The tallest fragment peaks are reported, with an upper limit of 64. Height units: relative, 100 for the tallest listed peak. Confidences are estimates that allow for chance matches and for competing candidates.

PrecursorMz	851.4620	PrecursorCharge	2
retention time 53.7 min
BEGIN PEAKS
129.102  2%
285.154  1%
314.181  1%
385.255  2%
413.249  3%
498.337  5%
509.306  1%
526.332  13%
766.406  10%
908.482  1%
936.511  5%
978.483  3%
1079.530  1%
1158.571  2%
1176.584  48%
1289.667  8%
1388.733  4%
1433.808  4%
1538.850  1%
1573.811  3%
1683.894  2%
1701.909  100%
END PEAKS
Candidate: KGQVIPTPDIRIDSY [0.99]
Mods: none | Elemental formula: C76H124N20O24 | Mass error: -0.2 ppm | Intensity explained: 97% | Backbone bonds with an ion: 8 of 14 | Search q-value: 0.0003 | Source protein: Sortilin-related receptor (SORL1, A0AAA9TD06) | Residues the ladder does not order: G2-Q3, P8-D9, I10-D13, S14-Y15
Matched peaks: 1701.909 precursor | 1176.584 y10 | 526.332 b5 | 766.406 y6 | 1289.667 y11 | 498.337 a5 | 936.511 b9 | 1433.808 b13 | 1388.733 y12 | 413.249 b4 | 1573.811 y14 | 978.483 y8 | 1158.571 y10-H2O | 385.255 a4 | 314.181 b3 | 285.154 int. GQV | 509.306 b5-NH3 | 1079.530 y9

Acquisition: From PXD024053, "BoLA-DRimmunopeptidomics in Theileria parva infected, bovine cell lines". The analysed material came from Bos taurus. Protease: none.